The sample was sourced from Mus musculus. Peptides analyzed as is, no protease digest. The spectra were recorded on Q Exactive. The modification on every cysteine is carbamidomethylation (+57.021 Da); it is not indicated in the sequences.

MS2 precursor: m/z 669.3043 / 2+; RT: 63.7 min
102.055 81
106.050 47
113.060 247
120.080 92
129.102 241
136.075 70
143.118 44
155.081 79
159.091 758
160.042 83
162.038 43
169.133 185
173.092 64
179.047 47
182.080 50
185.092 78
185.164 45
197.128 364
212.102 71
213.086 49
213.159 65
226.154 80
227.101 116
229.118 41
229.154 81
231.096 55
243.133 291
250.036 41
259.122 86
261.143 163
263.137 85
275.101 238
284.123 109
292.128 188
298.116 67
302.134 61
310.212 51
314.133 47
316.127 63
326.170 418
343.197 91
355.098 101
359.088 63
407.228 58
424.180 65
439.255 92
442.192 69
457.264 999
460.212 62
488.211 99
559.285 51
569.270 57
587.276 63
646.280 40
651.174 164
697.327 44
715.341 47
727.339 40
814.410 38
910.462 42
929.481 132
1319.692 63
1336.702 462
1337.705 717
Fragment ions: 106.050 [y1 +S], 292.128 [y2 +W], 173.092 [b2 +AT], 302.134 [b3 +E], 488.211 [b4 +W], 587.276 [b5 +V], 715.341 [b7 +GA], 155.081 [b2-H2O], 284.123 [b3-H2O], 569.270 [b5-H2O], 697.327 [b7-H2O], 559.285 [a5], 102.055 [E immonium], 159.091 [W immonium]
Top hit: ATEWVGATTEWS (prob. 99%)
PTMs: none
Elemental formula: C60H84N14O21
Monoisotopic mass: 1336.5935 Da
Intensity explained: 20%
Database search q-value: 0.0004
Protein: Small ribosomal subunit protein uS2 (Rpsa, P14206)
Residues: 284-295
Stretches of unproven order: A1-T2, G6-A7, T8-E10